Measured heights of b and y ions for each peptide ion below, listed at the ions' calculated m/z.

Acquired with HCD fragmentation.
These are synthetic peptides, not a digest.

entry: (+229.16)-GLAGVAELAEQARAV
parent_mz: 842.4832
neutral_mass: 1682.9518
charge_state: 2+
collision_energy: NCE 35
Mz: [118.086,189.123,287.192,345.224,400.276,416.262,471.313,528.334,544.320,627.403,673.363,698.440,744.400,748.425,783.944,827.482,857.484,940.567,986.527,1011.604,1057.564,1140.646,1156.632,1213.654,1268.705,1284.691,1339.742,1397.775]
rel_int: [100,600,7100,1100,10000,1500,6602,6201,5498,6602,1000,3601,2000,5898,1500,9302,4099,3101,1300,2500,3701,2500,1000,3799,700,3799,500,1100]
ion: ["y1","y2","b1","y3","b2","y4","b3","b4","y5","b5","y6","b6","y7","b13++","b14++","b7","y8","b8","y9","b9","y10","b10","y11","y12","b11","y13","b12","y14"]

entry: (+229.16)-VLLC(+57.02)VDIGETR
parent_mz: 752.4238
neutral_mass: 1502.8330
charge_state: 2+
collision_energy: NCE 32
Mz: [175.119,276.167,329.239,442.323,462.231,555.407,575.315,690.342,715.437,789.410,814.506,929.533,949.441,1042.617,1062.525,1099.638,1175.609,1228.681,1329.729]
rel_int: [2200,4500,6899,3999,300,2300,10000,700,1500,600,900,8501,2000,900,2000,600,4099,2000,600]
ion: ["y1","y2","b1","b2","y4","b3","y5","y6","b4","y7","b5","b6","y8","b7","y9","b8","y10","b9","b10"]

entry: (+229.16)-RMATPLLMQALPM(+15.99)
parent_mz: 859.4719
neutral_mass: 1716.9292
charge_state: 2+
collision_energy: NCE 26
Mz: [166.053,263.106,376.190,506.812,572.333,575.286,636.362,671.880,689.397,728.422,776.949,899.533,1012.617,1029.547,1143.658,1271.717,1342.754,1455.838]
rel_int: [400,8901,700,200,200,100,1300,6499,400,10000,300,300,300,200,200,100,300,2300]
ion: ["y1","y2","y3","b7++","b8++","y5","b9++","b10++","b4","b11++","b12++","b6","b7","y9","b8","b9","b10","b11"]

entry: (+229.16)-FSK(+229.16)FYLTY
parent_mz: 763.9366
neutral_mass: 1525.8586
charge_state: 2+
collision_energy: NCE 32
Mz: [182.081,283.129,377.239,464.271,484.802,566.334,622.876,673.400,821.529,968.597,1063.603,1131.660,1150.635,1244.744]
rel_int: [400,1000,1200,500,3201,10000,9399,5801,400,600,400,800,1100,400]
ion: ["y1","y2","b1","b2","b4++","b5++","b6++","b7++","b3","b4","y6","b5","y7","b6"]

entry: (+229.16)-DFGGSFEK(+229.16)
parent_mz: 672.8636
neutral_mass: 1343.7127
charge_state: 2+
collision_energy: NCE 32
Mz: [345.197,376.276,492.266,549.287,606.308,652.387,693.341,739.419,796.440,840.409,853.462,1000.530]
rel_int: [10000,700,3201,2000,1400,1500,2000,1500,2100,400,6602,8398]
ion: ["b1","y1","b2","b3","b4","y3","b5","y4","y5","b6","y6","y7"]

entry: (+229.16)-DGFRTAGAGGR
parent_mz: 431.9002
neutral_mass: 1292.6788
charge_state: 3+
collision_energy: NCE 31
Mz: [175.119,345.197,353.198,417.220,475.252,488.258,531.780,549.287,560.291,589.305]
rel_int: [1250,2500,3750,10000,8750,2500,2500,1250,2500,2500]
ion: ["y1","b1","b4++","y5","y10++","y6","b9++","b3","b10++","y7"]